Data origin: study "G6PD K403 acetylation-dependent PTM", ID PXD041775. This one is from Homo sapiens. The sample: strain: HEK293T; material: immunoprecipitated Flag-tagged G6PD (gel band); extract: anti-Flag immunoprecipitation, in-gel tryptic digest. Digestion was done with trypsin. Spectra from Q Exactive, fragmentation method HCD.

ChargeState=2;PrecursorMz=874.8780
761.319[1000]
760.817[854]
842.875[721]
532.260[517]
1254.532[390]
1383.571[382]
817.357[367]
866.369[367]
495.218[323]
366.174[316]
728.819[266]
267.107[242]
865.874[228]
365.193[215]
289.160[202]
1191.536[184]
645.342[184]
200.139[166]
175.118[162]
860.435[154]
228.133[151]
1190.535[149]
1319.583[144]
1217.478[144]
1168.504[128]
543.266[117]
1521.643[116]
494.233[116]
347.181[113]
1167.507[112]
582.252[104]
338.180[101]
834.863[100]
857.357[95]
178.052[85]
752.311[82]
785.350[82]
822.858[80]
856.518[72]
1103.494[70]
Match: N(deam)IHESC(cam)M(ox)SQIGWNR, 90%
Modified residues: deamidation on N1, carbamidomethylation on C6 and oxidation on M7
Error: +0.5 ppm
Matched intensity: 82%
Cleavages seen: 10 of 13
Protein's organism: Homo sapiens
Precursor neutral mass: 1747.741 Da
Order taken from the database: C6-M7, S8-Q9, G11-W12
Ions assigned: 175.12 y1 | 267.11 HE internal | 289.16 y2 | 338.18 a3 | 366.17 b3 | 495.22 b4 | 532.26 y4 | 582.25 b5 | 645.34 y5 | 728.82 y12-CH4SO++ | 752.31 y12-NH3++ | 760.82 y12++ | 761.32 y12++ isotope | 817.36 y13++ | 842.88 precursor-CH4SO++ | 860.44 y7 | 865.87 precursor-H2O++ | 866.37 precursor-NH3++ | 1103.49 y9-CH4SO | 1167.51 y9 | 1168.50 y9 isotope | 1190.54 y10-CH4SO | 1191.54 y10-CH4SO isotope | 1217.48 b10 | 1254.53 y10 | 1383.57 y11